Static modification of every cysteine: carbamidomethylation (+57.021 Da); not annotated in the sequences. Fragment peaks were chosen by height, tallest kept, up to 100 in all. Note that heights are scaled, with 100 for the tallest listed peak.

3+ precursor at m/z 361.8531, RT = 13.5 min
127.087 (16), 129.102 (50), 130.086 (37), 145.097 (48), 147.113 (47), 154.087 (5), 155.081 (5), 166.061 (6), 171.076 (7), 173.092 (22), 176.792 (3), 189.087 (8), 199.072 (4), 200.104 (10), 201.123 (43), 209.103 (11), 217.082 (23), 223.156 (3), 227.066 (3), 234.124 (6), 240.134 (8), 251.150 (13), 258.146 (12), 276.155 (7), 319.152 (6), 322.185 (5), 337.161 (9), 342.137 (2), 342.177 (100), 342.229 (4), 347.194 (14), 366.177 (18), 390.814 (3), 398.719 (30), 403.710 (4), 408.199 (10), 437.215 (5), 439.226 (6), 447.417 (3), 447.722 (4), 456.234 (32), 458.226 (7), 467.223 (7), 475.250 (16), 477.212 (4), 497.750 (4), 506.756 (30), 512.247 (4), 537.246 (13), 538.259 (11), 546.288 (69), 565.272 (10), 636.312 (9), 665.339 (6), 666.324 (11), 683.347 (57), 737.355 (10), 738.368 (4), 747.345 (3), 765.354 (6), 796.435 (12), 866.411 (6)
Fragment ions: {"y1": 147.113, "y2": 276.155, "y3": 347.194, "y4": 475.250, "y5": 546.288, "y6": 683.347, "y6^2": 342.177, "y7": 796.435, "y7^2": 398.719, "y8^2": 456.234, "y9^2": 506.756, "b2": 173.092, "b5": 538.259, "b7": 737.355, "y1-H2O": 129.102, "y1-NH3": 130.086, "y2-H2O": 258.146, "y4-NH3": 458.226, "y6-H2O": 665.339, "y6-NH3": 666.324, "y8-NH3^2": 447.722, "y9-H2O^2": 497.750, "b2-H2O": 155.081, "a2": 145.097, "internal TD-CO": 189.087, "internal TD-H2O": 199.072, "internal AQ": 200.104, "internal HA": 209.103, "internal TD": 217.082, "internal IH-CO": 223.156, "internal IH": 251.150, "internal IHA": 322.185, "internal HAQ": 337.161, "internal DIH": 366.177, "internal HAQA": 408.199, "internal DIHA": 437.215, "internal TDIH": 467.223}
Top candidate: ATDIHAQAEK
Confidence in the match: 0.99
Mods: none | Elemental formula: C45H74N14O17 | Calculated monoisotopic mass: 1082.5356 Da | Share of listed intensity explained: 81% | Bonds covered: 9 of 9 | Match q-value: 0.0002 | Precursor neutral mass: 1082.537 Da | Stretches of unproven order: none

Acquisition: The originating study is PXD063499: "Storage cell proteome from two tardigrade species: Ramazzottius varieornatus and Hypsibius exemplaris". Organisms in this study: Ramazzottius varieornatus and Hypsibius exemplaris. Sample conditions: material: storage cells; treatment: starved 48 h. Digestion protease: trypsin. Acquisition details: instrument Orbitrap Exploris 480, fragmentation HCD.